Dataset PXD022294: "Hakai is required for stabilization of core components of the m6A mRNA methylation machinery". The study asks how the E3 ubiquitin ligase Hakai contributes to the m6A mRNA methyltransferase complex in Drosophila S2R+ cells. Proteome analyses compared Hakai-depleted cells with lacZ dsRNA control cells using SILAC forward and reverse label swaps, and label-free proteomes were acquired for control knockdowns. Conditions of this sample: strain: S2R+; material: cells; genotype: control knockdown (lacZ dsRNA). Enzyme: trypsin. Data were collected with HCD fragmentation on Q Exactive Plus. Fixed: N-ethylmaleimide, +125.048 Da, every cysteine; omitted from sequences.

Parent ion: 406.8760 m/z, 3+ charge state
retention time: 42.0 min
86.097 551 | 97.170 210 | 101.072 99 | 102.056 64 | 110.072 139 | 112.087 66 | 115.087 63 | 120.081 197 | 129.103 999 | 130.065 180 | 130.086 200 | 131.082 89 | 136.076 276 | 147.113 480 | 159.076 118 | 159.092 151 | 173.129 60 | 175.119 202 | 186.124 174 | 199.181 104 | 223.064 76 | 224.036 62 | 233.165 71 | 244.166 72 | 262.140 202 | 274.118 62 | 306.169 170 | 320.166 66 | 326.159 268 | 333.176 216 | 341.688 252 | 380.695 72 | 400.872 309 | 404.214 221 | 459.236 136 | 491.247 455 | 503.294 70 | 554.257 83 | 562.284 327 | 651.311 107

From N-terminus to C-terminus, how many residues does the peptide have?
Residue count: 12.

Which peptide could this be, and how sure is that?
GKWSPTASAADK (confidence 99%)

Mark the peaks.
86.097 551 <n/a> | 97.170 210 <n/a> | 101.072 99 <n/a> | 102.056 64 <n/a> | 110.072 139 <n/a> | 112.087 66 <n/a> | 115.087 63 <n/a> | 120.081 197 <n/a> | 129.103 999 <y1-H2O> | 130.065 180 <n/a> | 130.086 200 <y1-NH3> | 131.082 89 <n/a> | 136.076 276 <n/a> | 147.113 480 <y1> | 159.076 118 <n/a> | 159.092 151 <immonium W> | 173.129 60 <n/a> | 175.119 202 <n/a> | 186.124 174 <b2> | 199.181 104 <n/a> | 223.064 76 <n/a> | 224.036 62 <n/a> | 233.165 71 <n/a> | 244.166 72 <n/a> | 262.140 202 <y2> | 274.118 62 <n/a> | 306.169 170 <n/a> | 320.166 66 <b6-H2O++> | 326.159 268 <n/a> | 333.176 216 <y3> | 341.688 252 <n/a> | 380.695 72 <y8++> | 400.872 309 <prec-H2O+++> | 404.214 221 <y4> | 459.236 136 <b4> | 491.247 455 <y5> | 503.294 70 <n/a> | 554.257 83 <n/a> | 562.284 327 <y6> | 651.311 107 <n/a>